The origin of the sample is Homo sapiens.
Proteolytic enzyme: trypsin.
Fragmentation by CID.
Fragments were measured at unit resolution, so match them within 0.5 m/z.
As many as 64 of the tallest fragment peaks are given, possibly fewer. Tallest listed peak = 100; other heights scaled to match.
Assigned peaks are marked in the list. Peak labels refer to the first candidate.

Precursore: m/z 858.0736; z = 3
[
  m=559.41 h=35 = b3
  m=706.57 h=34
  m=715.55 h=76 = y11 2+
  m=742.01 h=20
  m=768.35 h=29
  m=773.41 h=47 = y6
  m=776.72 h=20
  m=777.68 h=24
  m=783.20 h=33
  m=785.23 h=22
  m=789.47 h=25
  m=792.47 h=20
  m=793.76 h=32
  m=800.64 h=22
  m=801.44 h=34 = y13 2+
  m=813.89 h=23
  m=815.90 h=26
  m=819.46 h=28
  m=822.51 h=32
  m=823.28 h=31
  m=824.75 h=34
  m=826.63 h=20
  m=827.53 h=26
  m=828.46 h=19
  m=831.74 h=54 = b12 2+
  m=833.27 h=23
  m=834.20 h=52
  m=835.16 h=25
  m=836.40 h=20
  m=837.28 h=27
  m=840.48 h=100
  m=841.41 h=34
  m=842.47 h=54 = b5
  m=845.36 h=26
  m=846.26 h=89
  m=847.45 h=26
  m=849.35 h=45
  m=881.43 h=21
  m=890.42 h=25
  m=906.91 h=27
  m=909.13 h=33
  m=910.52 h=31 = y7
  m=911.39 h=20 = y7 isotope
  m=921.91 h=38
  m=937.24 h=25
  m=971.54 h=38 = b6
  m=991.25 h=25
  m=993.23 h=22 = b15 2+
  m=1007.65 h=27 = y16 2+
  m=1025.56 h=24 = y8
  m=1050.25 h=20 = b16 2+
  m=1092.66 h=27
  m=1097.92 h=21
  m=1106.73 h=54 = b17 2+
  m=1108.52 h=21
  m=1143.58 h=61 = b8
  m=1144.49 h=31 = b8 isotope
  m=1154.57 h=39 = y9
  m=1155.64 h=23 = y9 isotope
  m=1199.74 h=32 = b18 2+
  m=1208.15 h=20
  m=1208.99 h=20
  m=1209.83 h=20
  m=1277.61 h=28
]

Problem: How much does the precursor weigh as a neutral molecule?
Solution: Result 2571.199 Da; calc: (m/z − 1.00728) × 3.

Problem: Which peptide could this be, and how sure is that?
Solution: [TMT6plex]-LSEPWEGDFQEDHNANLWR, probability 0.99

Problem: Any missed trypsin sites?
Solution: Count: 0.

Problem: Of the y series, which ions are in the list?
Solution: y6, y7, y8, y9, y11, y13 and y16.

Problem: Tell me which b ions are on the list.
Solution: b3, b5, b6, b8, b12, b15, b16, b17 and b18.

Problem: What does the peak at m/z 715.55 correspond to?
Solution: m/z 715.55 = y11 2+; the last 11 residues (FQEDHNANLWR), charge 2+.